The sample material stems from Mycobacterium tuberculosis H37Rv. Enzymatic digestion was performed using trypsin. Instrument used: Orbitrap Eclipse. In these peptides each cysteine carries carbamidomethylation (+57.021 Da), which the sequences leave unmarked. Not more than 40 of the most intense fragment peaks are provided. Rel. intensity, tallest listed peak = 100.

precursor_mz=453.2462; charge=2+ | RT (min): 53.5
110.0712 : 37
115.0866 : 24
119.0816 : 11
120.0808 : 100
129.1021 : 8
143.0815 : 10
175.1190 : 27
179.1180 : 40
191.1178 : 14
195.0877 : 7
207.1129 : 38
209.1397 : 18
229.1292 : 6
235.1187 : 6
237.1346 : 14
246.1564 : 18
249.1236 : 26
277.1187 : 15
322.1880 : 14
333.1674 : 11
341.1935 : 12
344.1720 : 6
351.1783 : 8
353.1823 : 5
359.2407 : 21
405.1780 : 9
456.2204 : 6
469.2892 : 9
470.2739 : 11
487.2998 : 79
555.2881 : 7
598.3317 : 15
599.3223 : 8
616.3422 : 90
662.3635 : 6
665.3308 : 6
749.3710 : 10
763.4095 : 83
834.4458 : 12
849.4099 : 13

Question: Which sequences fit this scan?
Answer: AAFEQLAR (99%)

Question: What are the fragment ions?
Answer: 115.09 (a2), 120.08 (immonium F), 143.08 (b2), 175.12 (y1), 229.13 (y2-NH3), 246.16 (y2), 249.12 (int. FE-CO), 277.12 (int. FE), 359.24 (y3), 405.18 (int. FEQ), 469.29 (y4-H2O), 470.27 (y4-NH3), 487.30 (y4), 598.33 (y5-H2O), 616.34 (y5), 763.41 (y6), 834.45 (y7)